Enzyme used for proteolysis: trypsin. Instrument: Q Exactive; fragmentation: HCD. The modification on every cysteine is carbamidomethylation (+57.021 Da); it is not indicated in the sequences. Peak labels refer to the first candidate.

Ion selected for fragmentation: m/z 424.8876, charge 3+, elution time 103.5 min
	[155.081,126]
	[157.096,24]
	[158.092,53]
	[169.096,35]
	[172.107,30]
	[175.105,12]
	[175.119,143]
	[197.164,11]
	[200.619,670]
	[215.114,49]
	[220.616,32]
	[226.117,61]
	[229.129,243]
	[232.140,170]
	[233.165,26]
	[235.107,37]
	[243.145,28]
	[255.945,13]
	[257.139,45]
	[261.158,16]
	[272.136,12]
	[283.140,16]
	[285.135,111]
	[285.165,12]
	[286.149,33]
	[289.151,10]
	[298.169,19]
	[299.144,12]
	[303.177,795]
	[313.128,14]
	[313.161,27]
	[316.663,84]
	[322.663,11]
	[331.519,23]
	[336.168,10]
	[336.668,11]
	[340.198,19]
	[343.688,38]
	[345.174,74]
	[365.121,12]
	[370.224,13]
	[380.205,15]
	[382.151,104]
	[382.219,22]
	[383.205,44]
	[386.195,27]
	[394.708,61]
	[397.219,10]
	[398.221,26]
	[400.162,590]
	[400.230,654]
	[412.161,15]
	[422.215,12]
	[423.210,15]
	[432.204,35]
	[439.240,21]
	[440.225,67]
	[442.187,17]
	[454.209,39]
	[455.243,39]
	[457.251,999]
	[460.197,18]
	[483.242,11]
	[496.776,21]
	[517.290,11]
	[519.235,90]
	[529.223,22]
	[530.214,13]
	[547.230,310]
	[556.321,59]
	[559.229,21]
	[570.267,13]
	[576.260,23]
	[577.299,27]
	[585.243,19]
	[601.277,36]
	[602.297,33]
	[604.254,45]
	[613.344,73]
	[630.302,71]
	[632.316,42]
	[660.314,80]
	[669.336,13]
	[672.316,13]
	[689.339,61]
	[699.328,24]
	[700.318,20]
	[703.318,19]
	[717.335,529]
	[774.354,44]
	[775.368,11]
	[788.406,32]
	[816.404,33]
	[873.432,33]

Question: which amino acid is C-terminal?
The residue is arginine (R).

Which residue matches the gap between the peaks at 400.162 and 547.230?
The observed gap, 147.068, agrees with the residue mass of phenylalanine (F), 147.068.

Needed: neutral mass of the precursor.
First m/z − 1.00728, then × 3: 1271.641 Da.

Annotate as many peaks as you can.
457.251 (y5), 303.177 (y3), 200.619 (y4 2+), 400.230 (y4), 400.162 (b3), 717.335 (b6), 547.230 (b4), 229.129 (y5 2+), 232.140 (y2), 175.119 (y1), 155.081 (int. GP), 285.135 (int. FH), 382.151 (b3-H2O), 519.235 (a4), 660.314 (b5), 613.344 (y7), 440.225 (y5-NH3), 226.117 (int. GPA), 689.339 (a6), 556.321 (y6), 158.092 (y1-NH3), 215.114 (y2-NH3), 257.139 (int. FH-CO), 383.205 (y4-NH3), 632.316 (a5), 455.243 (int. HFIG), 235.107 (a2), 169.096 (int. PA), 432.204 (int. FHF), 816.404 (b7), 873.432 (b8), 286.149 (y3-NH3), 220.616 (y5-NH3 2+), 788.406 (a7), 233.165 (int. FI-CO), 398.221 (int. HFI), 157.096 (int. GV), 699.328 (b6-H2O), 382.219 (y4-H2O), 529.223 (b4-H2O), 261.158 (int. FI), 283.140 (int. GPAG), 285.165 (y3-H2O)

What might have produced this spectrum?
1) DFHFIGVGPAGR (confidence 0.99)

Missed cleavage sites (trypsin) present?
There are none.

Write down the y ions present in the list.
y1, y2, y3, y4, y5, y6 and y7.

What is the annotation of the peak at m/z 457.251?
That peak, m/z 457.251, is y5: the last 5 residues (GPAGR), charge 1+.

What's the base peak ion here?
You are looking at y5 at m/z 457.251, which corresponds to the last 5 residues (GPAGR), charge 1+.